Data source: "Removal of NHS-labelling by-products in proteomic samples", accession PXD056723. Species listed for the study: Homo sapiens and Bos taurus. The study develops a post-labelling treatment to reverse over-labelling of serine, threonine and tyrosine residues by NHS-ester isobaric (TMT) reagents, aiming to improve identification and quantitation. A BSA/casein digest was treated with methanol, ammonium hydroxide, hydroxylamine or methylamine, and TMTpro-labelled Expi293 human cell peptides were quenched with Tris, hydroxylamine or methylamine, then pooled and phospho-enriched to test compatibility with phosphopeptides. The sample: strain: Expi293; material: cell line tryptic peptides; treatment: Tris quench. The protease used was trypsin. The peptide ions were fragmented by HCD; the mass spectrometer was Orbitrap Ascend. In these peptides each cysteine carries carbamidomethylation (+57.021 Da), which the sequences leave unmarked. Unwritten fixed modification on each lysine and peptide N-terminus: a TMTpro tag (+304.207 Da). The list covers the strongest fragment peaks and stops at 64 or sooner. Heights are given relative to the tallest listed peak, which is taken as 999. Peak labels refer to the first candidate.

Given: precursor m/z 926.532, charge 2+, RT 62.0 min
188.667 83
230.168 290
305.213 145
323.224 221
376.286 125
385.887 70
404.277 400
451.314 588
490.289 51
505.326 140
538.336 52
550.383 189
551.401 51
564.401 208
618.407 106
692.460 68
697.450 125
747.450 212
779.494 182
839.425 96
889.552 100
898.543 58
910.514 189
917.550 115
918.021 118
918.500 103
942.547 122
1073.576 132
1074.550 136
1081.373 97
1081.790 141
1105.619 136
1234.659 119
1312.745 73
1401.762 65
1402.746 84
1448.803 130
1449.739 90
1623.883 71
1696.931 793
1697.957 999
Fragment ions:
ion	m/z
y1 +K	451.314
y2 +L	564.401
y3 +Q	692.460
y4 +S	779.494
y5 +Y	942.547
y6 +Y	1105.619
y7 +E	1234.659
y9 +TI	1448.803
b1 +V	404.277
b2 +T	505.326
b3 +I	618.407
b4 +E	747.450
b5 +Y	910.514
b6 +Y	1073.576
b9 +SQL	1401.762
a1	376.286
prec-H2O^2	917.550
prec-NH3^2	918.021
intact tag	305.213
Putative peptide: VTIEYYSQLK (confidence 99%)
PTMs: only the fixed ones
Molecular formula: C74[13C]14H140N14[15N]4O24
Monoisotopic mass: 1851.0639 Da
Intensity explained: 45%
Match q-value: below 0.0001
Stretches of unproven order: none